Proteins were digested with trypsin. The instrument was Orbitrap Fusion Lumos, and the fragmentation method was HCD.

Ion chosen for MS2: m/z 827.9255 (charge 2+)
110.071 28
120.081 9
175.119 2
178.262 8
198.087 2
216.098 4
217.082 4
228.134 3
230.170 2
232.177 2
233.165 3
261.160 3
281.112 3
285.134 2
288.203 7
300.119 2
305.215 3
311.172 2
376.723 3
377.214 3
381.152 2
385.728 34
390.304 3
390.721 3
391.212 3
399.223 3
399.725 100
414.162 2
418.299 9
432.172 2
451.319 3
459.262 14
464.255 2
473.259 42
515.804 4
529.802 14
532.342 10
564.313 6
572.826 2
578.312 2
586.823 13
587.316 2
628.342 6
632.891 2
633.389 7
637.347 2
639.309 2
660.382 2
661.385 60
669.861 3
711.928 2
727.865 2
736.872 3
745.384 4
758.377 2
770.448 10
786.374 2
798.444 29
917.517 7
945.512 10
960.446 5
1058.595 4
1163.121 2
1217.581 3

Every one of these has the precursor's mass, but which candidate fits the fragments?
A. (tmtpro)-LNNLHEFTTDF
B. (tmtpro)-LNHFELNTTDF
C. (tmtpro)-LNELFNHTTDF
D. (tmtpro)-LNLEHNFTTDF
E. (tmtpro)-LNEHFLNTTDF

E

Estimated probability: 99%
Ions assigned: 281.112 y2, 418.299 b1, 532.342 b2, 661.385 b3, 798.444 b4, 945.512 b5, 473.259 b5^2, 1058.595 b6, 529.802 b6^2, 586.823 b7^2, 637.347 b8^2, 745.384 b10^2, 464.255 b5-H2O^2, 578.312 b7-NH3^2, 628.342 b8-H2O^2, 736.872 b10-NH3^2, 390.304 a1, 633.389 a3, 770.448 a4, 917.517 a5, 198.087 int NT-H2O, 216.098 int NT, 217.082 int TD, 228.134 int LN, 233.165 int FL-CO, 261.160 int FL, 285.134 int HF, 381.152 int NEH, 432.172 int NTTD, 110.071 imm. H, 120.081 imm. F, 305.215 whole tag